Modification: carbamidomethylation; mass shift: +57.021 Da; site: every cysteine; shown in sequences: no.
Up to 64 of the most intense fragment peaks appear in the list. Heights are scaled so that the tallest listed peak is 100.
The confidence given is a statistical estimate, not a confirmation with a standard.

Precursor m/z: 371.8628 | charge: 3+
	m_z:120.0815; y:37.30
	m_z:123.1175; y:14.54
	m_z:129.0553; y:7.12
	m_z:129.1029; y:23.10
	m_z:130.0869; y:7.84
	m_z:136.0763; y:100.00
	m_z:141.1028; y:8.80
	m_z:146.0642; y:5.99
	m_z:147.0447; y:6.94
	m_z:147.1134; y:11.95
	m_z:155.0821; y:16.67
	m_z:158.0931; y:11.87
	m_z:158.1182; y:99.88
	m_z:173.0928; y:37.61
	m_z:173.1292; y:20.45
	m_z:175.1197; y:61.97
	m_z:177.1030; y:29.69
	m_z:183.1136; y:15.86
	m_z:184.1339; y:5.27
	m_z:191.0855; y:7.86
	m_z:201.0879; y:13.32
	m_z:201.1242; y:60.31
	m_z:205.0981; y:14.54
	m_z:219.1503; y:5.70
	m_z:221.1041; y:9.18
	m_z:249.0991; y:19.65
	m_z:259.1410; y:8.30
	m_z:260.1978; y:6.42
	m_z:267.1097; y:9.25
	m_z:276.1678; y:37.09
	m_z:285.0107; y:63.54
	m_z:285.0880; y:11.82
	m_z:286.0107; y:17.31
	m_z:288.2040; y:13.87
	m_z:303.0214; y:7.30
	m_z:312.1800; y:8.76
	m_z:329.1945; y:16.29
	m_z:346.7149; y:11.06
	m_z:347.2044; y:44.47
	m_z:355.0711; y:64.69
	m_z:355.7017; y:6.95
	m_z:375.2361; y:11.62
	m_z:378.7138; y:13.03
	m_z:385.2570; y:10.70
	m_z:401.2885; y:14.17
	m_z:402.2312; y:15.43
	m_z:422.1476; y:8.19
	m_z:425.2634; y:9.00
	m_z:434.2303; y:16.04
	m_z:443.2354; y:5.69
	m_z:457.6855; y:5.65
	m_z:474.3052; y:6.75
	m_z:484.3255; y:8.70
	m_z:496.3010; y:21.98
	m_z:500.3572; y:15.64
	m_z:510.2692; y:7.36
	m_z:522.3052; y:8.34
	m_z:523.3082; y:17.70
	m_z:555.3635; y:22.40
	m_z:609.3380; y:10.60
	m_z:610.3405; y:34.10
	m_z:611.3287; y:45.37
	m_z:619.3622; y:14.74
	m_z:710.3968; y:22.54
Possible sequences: {"DLEHAM[+15.9949]LLR": "99%"}
Modified residues: oxidation on M6
Elemental formula: C47H80N14O15S
Share of listed intensity explained: 19%
Bonds covered: 6 of 8
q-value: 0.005
Protein: Serine/threonine-protein kinase TAO1 (TAOK1, Q7L7X3)
Neutral mass: 1112.567 Da
Order not fixed by the main ion series: D1-L2, A5-M6
Identified fragments: {"y1-NH3": 158.0931, "y1": 175.1197, "a2": 201.1242, "y2": 288.2040, "y6-CH4SO 2+": 346.7149, "y6 2+": 378.7138, "y3": 401.2885, "y7-H2O 2+": 434.2303, "y7 2+": 443.2354, "y4-CH4SO": 484.3255, "y5-CH4SO": 555.3635, "y5": 619.3622}

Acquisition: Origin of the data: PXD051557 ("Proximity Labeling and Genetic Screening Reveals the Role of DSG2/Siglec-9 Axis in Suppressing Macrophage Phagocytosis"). Sample source (organism): Homo sapiens. The sample: strain: A375 melanoma cell line; material: cells; extract: streptavidin enrichment of biotinylated proteins. Proteins were cut into peptides with trypsin. The measurements used Q Exactive as the mass spectrometer and HCD for fragmentation.